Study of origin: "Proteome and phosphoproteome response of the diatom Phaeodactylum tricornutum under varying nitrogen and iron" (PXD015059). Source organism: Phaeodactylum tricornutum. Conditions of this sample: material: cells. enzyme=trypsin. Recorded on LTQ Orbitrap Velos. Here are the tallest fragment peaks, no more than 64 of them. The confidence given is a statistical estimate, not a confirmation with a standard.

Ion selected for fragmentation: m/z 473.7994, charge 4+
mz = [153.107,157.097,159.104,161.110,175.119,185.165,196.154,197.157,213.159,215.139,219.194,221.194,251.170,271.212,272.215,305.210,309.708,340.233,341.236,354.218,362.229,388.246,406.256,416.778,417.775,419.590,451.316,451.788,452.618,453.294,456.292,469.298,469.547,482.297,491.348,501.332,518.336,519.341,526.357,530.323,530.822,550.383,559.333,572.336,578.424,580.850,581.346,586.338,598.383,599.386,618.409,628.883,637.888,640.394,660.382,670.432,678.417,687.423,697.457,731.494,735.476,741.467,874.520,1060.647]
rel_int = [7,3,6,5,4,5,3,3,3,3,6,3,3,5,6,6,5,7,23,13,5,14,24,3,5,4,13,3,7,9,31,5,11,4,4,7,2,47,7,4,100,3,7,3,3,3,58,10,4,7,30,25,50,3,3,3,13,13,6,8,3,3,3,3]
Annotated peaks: 175.119 y1, 417.775 y4^2, 482.297 y5^2, 1060.647 y6, 530.822 y6^2, 354.218 y6^3, 581.346 y7^2, 637.888 y8^2, 687.423 y9^2, 406.256 b1, 519.341 b2, 618.409 b3, 731.494 b4, 572.336 y7-18^2, 628.883 y8-18^2, 678.417 y9-18^2, 501.332 b2-18, 491.348 a2, 469.298 p-18^4, 469.547 p-17^4, 185.165 int IV-28, 213.159 int IV, 215.139 int LT, 305.210 tag ion
Sequence: (itraq8)-TIVLTPEQVK(itraq8)R (confidence 99%)
PTMs: an iTRAQ 8-plex tag on the N-terminus and an iTRAQ 8-plex tag on K10
Matched intensity: 64%
Backbone bonds with an ion: 8 of 10
Source protein: Photosystem II extrinsic protein V (psbV, A0T0C6)
Residues: 44-54